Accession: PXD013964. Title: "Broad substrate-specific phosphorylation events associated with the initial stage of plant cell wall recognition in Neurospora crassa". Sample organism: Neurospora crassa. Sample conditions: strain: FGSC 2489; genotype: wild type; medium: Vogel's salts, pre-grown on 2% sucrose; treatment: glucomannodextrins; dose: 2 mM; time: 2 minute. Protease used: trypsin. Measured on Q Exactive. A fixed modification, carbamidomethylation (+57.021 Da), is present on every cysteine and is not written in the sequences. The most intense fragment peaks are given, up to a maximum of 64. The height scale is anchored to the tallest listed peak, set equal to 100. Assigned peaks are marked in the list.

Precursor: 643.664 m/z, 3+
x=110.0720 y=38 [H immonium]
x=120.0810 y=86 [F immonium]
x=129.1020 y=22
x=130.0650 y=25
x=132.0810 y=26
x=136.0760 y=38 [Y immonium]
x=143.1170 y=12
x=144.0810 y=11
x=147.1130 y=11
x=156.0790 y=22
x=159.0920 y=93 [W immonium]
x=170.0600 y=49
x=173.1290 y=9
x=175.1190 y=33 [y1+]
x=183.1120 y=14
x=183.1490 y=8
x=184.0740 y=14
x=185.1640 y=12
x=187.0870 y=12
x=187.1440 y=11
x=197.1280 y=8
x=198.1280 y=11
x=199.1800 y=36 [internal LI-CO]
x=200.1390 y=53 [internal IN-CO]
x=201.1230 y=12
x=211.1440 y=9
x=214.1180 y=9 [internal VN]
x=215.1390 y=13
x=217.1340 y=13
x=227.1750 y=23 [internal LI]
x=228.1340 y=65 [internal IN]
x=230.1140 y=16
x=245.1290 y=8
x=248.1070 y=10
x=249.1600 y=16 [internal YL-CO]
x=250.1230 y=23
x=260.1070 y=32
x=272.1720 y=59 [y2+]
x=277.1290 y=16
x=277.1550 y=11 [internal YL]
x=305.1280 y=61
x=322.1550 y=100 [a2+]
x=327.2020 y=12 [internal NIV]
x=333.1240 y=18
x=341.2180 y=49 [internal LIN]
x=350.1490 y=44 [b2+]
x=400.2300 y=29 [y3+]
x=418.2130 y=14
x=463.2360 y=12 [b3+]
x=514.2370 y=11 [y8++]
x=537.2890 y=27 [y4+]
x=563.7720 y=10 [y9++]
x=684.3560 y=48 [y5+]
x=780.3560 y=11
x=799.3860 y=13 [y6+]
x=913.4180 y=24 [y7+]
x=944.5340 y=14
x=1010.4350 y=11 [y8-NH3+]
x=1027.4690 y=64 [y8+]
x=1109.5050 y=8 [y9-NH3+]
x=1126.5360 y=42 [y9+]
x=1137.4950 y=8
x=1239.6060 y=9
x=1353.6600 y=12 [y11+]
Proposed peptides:
1) WYLINIVNNDFHQPR	secure
Modified residues: none
Calculated monoisotopic mass: 1927.9693 Da
Share of listed intensity explained: 66%
Bond coverage: 12 of 14
From protein: Methylenetetrahydrofolate reductase 1 (NCU07690, Q7S830)
Protein positions: 561-575
Neutral mass: 1927.970 Da
Residues the ladder does not order: W1-Y2, N5-I6